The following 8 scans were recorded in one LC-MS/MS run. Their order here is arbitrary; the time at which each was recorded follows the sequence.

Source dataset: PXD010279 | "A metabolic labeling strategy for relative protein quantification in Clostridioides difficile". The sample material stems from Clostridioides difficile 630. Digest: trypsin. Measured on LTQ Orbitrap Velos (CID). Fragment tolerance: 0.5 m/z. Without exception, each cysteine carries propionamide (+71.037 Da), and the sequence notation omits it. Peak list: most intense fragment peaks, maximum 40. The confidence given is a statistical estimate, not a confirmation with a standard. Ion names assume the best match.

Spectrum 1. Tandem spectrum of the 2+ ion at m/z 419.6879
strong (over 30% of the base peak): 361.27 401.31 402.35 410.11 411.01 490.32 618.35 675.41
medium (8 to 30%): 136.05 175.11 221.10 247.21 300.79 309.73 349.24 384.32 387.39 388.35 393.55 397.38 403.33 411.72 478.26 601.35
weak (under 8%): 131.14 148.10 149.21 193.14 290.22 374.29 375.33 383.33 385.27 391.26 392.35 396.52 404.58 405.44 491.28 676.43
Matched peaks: y1 at 175.11, y3 at 361.27, y4 at 490.32, y5 at 618.35, y5(2+) at 309.73, y6 at 675.41, b2 at 221.10, b3 at 349.24, b4 at 478.26, y5-NH3 at 601.35, y5-H2O(2+) at 300.79, a2 at 193.14, precursor-H2O(2+) at 411.01, y4 M+1 at 491.28, y6 M+1 at 676.43
Likeliest peptide: YGQEGER
ID confidence: secure
RT: 12.3 min

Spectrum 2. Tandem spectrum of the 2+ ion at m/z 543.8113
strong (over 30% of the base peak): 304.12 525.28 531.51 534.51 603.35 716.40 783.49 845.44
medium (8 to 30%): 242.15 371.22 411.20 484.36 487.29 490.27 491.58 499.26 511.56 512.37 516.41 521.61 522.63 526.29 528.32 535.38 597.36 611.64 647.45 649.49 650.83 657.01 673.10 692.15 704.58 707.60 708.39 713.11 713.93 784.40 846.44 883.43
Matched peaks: y2 at 304.12, y4 at 490.27, y5 at 603.35, y6 at 716.40, y7 at 845.44, y8(2+) at 487.29, b2 at 242.15, b3 at 371.22, b4 at 484.36, b5 at 597.36, b7 at 783.49, precursor-H2O(2+) at 534.51, b7 M+1 at 784.40, y7 M+1 at 846.44
Likeliest peptide: LKEILADER
ID confidence: secure
RT: 47.7 min

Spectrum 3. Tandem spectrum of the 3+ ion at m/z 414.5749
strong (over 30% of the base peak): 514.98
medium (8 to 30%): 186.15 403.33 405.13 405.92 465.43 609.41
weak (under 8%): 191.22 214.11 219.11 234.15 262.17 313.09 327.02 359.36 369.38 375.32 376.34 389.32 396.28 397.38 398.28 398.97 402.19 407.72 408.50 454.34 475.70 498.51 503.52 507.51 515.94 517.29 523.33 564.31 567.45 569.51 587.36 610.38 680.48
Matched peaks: y2 at 234.15, y8(2+) at 465.43, y9(2+) at 514.98, y10(2+) at 564.31, b2 at 214.11, b3 at 313.09, a2 at 186.15
Likeliest peptide: NVVLKPLDESK
ID confidence: probable
RT: 44.5 min

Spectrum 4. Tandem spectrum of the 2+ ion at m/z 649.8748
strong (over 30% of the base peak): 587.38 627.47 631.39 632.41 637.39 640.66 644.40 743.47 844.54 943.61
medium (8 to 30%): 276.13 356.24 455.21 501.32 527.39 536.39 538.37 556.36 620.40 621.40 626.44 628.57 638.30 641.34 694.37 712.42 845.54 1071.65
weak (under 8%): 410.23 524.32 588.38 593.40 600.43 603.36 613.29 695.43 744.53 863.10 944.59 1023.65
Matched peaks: y2 at 276.13, y5 at 587.38, y6 at 644.40, y7 at 743.47, y8 at 844.54, y9 at 943.61, y10 at 1071.65, y10(2+) at 536.39, y11(2+) at 593.40, b3 at 356.24, b4 at 455.21, b5 at 556.36, b7 at 712.42, b10 at 1023.65, y6-H2O at 626.44, y10-H2O(2+) at 527.39, b5-H2O at 538.37, b6-H2O at 637.39, b7-H2O at 694.37, precursor-H2O(2+) at 640.66, y5 M+1 at 588.38, b6-H2O M+1 at 638.30, y7 M+1 at 744.53, y8 M+1 at 845.54, y9 M+1 at 944.59
Likeliest peptide: INQVTVGPTITR
ID confidence: secure
RT: 37.1 min

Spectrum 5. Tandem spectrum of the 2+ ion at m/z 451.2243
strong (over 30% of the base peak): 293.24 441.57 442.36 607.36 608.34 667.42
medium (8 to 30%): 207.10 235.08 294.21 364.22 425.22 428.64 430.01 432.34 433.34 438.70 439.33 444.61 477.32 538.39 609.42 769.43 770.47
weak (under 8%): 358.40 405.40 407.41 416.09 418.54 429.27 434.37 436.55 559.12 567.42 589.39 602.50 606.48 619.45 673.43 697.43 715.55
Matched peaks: y3 at 425.22, y4 at 538.39, y5 at 667.42, b2 at 235.08, b3 at 364.22, b4 at 477.32, a2 at 207.10
Likeliest peptide: AYELYSR
ID confidence: secure
RT: 35.0 min

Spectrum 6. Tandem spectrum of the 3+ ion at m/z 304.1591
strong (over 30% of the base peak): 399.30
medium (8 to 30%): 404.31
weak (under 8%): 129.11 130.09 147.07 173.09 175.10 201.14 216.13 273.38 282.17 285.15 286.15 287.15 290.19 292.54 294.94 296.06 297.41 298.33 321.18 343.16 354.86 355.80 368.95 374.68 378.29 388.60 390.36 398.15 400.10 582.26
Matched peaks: y1 at 175.10, y4 at 582.26, y5(2+) at 355.80, y6(2+) at 399.30, y6-H2O(2+) at 390.36
Likeliest peptide: LSKYEDR
ID confidence: secure
RT: 29.0 min

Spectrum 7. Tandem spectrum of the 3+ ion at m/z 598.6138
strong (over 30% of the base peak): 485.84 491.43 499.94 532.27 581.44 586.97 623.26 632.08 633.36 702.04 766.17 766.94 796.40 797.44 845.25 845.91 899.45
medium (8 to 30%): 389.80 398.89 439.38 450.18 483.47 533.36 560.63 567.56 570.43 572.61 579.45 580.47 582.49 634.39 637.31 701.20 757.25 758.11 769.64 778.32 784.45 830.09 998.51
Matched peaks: y4 at 532.27, y5 at 633.36, y6 at 796.40, y6(2+) at 398.89, y9(2+) at 579.45, b6 at 637.31, b7 at 784.45, b8 at 899.45, b8(2+) at 450.18, b9 at 998.51, b9(2+) at 499.94, b10(2+) at 581.44, b11(2+) at 632.08, y7-H2O(2+) at 439.38, y9-H2O(2+) at 570.43, y13(2+) or y6-H2O at 778.32, y4 M+1 at 533.36, y5 M+1 at 634.39, y6 M+1 at 797.44
Likeliest peptide: THNQGVFDVYTPEMR
ID confidence: secure
RT: 76.8 min

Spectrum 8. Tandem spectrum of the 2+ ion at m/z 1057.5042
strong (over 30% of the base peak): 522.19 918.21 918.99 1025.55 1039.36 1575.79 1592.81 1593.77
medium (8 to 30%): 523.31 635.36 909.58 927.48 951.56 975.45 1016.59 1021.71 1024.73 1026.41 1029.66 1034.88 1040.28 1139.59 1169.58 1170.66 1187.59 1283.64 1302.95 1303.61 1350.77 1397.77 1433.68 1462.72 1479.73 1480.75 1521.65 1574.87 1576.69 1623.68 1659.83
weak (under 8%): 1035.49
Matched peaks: y4 at 522.19, y5 at 635.36, y7 at 927.48, y9 at 1169.58, y10 at 1283.64, y11 at 1397.77, y13 at 1659.83, y15(2+) at 951.56, b10 at 1187.59, b11 at 1350.77, b12 at 1479.73, b13 at 1592.81, b12-NH3 at 1462.72, b13-H2O at 1574.87, b13-NH3 at 1575.79, y4 M+1 at 523.31, b12 M+1 at 1480.75, b13-NH3 M+1 at 1576.69, b13 M+1 at 1593.77
Likeliest peptide: VLLEDFNNNQYEIPYDK
ID confidence: secure
RT: 66.8 min